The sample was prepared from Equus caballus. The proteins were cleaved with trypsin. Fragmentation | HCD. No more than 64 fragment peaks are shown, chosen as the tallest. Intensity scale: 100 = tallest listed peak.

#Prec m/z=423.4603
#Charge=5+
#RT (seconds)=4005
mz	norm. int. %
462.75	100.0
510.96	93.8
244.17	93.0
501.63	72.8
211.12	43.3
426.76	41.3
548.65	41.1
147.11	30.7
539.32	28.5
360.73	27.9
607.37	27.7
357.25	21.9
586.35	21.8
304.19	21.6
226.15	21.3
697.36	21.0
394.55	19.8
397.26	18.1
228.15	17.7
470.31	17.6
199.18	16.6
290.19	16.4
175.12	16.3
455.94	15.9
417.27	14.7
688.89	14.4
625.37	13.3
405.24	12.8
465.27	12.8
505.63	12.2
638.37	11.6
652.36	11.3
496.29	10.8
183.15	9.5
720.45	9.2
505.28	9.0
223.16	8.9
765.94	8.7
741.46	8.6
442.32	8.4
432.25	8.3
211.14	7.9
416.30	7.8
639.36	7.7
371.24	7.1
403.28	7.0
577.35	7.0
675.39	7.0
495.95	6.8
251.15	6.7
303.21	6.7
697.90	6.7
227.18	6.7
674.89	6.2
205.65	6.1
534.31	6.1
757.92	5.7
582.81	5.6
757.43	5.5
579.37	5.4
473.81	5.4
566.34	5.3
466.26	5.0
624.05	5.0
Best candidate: ARPLQSRDTRLVHLILPK (prob. 0.99)
Modifications: none | Calculated mass: 2112.2644 Da | Bonds covered: 12 of 17
What each peak is: [(147.11, "y1"), (244.17, "y2"), (357.25, "y3"), (397.26, "y10+++"), (228.15, "b2"), (566.34, "b5"), (405.24, "b7++"), (462.75, "b8++"), (394.55, "b10+++"), (432.25, "b11+++"), (465.27, "b12+++"), (765.94, "b13++"), (510.96, "b13+++"), (548.65, "b14+++"), (586.35, "b15+++"), (624.05, "b16+++"), (226.15, "y2-H2O"), (211.12, "b2-NH3"), (582.81, "b10-NH3++"), (639.36, "b11-NH3++"), (688.89, "b12-NH3++"), (757.43, "b13-NH3++"), (183.15, "int(PL-CO)"), (199.18, "int(LI-CO)"), (211.14, "int(PL)"), (223.16, "int(HL-CO)"), (227.18, "int(LI)"), (251.15, "int(HL)"), (470.31, "int(TRLV)"), (697.36, "int(PLQSRD)"), (757.92, "b13-NH3++ M+1")]